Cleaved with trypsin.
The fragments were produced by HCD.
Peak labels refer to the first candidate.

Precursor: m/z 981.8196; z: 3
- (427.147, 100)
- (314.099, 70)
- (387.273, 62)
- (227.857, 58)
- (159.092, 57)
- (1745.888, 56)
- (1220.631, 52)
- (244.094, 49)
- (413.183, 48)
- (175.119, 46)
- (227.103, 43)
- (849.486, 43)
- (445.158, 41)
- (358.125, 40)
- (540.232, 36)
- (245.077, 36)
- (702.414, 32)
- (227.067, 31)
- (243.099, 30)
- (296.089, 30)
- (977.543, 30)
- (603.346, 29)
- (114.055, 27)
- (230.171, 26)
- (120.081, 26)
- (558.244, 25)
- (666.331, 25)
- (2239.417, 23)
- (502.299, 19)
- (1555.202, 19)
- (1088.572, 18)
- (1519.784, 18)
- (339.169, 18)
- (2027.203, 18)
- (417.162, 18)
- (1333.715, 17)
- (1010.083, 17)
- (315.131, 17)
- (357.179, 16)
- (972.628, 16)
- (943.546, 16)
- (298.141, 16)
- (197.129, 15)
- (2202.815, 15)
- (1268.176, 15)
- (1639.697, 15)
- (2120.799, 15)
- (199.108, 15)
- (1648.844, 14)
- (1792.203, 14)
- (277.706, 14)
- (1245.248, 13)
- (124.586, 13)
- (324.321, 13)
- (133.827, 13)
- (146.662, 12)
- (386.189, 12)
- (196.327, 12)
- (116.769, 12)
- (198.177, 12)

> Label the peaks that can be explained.
175.119	y1 +R
387.273	y3 +VL
502.299	y4 +D
603.346	y5 +T
702.414	y6 +V
849.486	y7 +F
977.543	y8 +Q
1220.631	y10 +NE
1333.715	y11 +L
1519.784	y12 +W
1648.844	y13 +E
1745.888	y14 +P
114.055	b1 +[Acetyl]-A
243.099	b2 +E
358.125	b3 +D
445.158	b4 +S
558.244	b5 +L
1088.572	y9-H2O
427.147	b4-H2O
540.232	b5-H2O
417.162	a4
197.129	int. VP
199.108	int. PE-CO
227.067	int. ED-H2O
227.103	int. PE
244.094	int. DQ
245.077	int. ED
315.131	int. ADQ
357.179	int. DQL
413.183	int. PEW
120.081	imm(F)
159.092	imm(W)

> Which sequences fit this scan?
[Acetyl]-AEDSLADQLNVPEWLNEQFVTDVLR
Probability: 99%
Close rivals: none found

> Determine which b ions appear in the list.
b1, b2, b3, b4 and b5.